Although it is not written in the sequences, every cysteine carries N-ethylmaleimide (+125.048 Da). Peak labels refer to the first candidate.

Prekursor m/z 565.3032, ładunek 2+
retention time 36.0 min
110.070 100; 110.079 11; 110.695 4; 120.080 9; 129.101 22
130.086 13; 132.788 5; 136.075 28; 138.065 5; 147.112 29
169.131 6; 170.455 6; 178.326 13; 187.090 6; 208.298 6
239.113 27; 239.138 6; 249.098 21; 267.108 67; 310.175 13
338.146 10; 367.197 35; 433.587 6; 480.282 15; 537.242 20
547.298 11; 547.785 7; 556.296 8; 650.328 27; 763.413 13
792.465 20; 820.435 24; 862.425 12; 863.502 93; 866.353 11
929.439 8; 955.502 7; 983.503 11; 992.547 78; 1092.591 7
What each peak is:
H immonium: 110.070
y8: 863.502
y9: 992.547
b2: 267.108
y3: 367.197
y1: 147.112
Y immonium: 136.075
b6: 650.328
a2: 239.113
b8: 820.435
y1-H2O: 129.101
b2-H2O: 249.098
y7: 792.465
b5: 537.242
y4: 480.282
y1-NH3: 130.086
y2: 310.175
b7: 763.413
b9: 983.503
b3: 338.146
parent-H2O++: 556.296
a9: 955.502
Suggested sequence: HEAAQLLGYK (prob. 99%)
Calculated monoisotopic mass: 1128.5928 Da
Precursor error: -0.8 ppm

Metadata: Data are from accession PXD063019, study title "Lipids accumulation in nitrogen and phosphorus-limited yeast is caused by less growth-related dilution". The study covers Yarrowia lipolytica and Rhodotorula toruloides. Enzyme: trypsin. The method of fragmentation was HCD.